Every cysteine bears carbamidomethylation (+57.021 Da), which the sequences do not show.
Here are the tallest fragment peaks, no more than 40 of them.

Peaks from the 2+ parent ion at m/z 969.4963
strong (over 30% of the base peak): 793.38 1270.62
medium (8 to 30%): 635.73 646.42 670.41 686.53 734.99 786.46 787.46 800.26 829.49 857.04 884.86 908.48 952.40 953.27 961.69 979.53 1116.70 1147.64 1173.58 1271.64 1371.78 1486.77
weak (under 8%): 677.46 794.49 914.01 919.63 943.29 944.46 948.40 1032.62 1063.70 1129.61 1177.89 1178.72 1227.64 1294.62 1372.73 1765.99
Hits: {"GFKVETVDYLPGDEAGIK": "tentative"}
Observed mass: 1936.978 Da
Peak assignments: 786.46 (y8)

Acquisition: Sample species: Staphylococcus aureus subsp. aureus str. Newman. Protease for the digest: trypsin. The method of fragmentation was CID. Fragment masses are of low resolution, good to about 0.5 m/z.